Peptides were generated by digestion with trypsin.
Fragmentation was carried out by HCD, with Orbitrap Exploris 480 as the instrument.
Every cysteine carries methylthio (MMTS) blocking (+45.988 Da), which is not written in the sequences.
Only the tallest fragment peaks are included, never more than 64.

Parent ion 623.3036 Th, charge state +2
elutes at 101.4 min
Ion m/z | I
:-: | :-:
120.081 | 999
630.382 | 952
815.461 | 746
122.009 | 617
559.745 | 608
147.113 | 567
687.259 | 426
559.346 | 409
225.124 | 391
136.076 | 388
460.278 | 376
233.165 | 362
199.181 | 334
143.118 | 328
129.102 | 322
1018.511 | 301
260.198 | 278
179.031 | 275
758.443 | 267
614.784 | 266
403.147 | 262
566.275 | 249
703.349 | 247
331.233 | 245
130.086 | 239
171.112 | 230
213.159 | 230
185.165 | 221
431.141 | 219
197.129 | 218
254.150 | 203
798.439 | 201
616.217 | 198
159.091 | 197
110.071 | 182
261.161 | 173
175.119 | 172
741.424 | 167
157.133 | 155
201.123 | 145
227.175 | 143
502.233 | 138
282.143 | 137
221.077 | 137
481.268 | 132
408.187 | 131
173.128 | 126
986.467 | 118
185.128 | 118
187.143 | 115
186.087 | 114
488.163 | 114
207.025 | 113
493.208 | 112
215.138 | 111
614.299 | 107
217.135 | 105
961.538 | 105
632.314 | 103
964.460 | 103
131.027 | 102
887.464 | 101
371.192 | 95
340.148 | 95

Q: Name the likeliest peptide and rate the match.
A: [-17.0265]-QLGCGQAVEALK
How sure: 0.99

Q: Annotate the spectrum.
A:
- y1, 147.113
- y2, 260.198
- y3, 331.233
- y4, 460.278
- y5, 559.346
- y6, 630.382
- y7, 758.443
- y8, 815.461
- y9, 964.460
- b2, 225.124
- b3, 282.143
- b4, 431.141
- b5, 488.163
- b6, 616.217
- b7, 687.259
- y1-H2O, 129.102
- y1-NH3, 130.086
- y8-NH3, 798.439
- y10-H2O++, 502.233
- a2, 197.129
- a3, 254.150
- a4, 403.147
- p-H2O++, 614.299
- p-NH3++, 614.784
- internal LG-CO, 143.118
- internal AL-CO, 157.133
- internal LG, 171.112
- internal GC-CO, 179.031
- internal AL, 185.128
- internal GQ, 186.087
- internal GC, 207.025
- internal AVEA, 371.192

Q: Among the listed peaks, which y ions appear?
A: y1, y2, y3, y4, y5, y6, y7, y8 and y9.

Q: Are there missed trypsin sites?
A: No, none.

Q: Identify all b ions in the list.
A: b2, b3, b4, b5, b6 and b7.

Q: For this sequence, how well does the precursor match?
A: Calc. m/z 623.3019, error +2.7 ppm.